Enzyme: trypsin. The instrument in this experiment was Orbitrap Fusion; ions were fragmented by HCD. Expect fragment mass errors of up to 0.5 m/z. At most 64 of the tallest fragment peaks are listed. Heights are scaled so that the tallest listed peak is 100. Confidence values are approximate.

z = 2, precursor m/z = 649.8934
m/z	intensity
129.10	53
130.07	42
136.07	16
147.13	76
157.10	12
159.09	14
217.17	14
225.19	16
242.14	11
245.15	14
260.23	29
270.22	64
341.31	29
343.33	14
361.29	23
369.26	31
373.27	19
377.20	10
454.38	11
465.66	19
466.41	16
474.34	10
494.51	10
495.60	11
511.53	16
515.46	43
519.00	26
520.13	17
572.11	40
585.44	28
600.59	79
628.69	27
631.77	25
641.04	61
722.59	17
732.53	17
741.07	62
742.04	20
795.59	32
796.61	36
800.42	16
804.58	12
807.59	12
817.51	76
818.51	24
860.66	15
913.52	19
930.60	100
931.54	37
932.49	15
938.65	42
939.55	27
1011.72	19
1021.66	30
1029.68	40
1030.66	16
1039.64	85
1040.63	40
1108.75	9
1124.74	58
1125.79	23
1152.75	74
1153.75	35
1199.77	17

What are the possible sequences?
VGLVIGRGGETIK
Reliability: secure

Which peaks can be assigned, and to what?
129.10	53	a2 or y1-H2O
130.07	42	?
136.07	16	?
147.13	76	y1
157.10	12	b2
159.09	14	?
217.17	14	?
225.19	16	?
242.14	11	a3 or y2-H2O
245.15	14	?
260.23	29	y2
270.22	64	b3
341.31	29	a4
343.33	14	y3-H2O
361.29	23	y3
369.26	31	b4
373.27	19	?
377.20	10	?
454.38	11	a5
465.66	19	?
466.41	16	?
474.34	10	?
494.51	10	?
495.60	11	?
511.53	16	?
515.46	43	y10 2+
519.00	26	?
520.13	17	?
572.11	40	y11 2+
585.44	28	?
600.59	79	y12 2+
628.69	27	?
631.77	25	?
641.04	61	precursor-H2O 2+
722.59	17	?
732.53	17	?
741.07	62	?
742.04	20	?
795.59	32	?
796.61	36	?
800.42	16	?
804.58	12	?
807.59	12	?
817.51	76	y8
818.51	24	y8 13C
860.66	15	?
913.52	19	y9-NH3
930.60	100	y9
931.54	37	y9 13C
932.49	15	?
938.65	42	b10
939.55	27	b10 13C
1011.72	19	?
1021.66	30	b11-H2O
1029.68	40	y10
1030.66	16	y10 13C
1039.64	85	b11
1040.63	40	b11 13C
1108.75	9	?
1124.74	58	?
1125.79	23	?
1152.75	74	b12
1153.75	35	b12 13C
1199.77	17	y12

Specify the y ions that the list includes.
y1, y2, y3, y8, y9, y10, y11 and y12.

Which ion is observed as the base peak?
Peak m/z 930.60 -> y9: the last 9 residues (IGRGGETIK), charge 1+.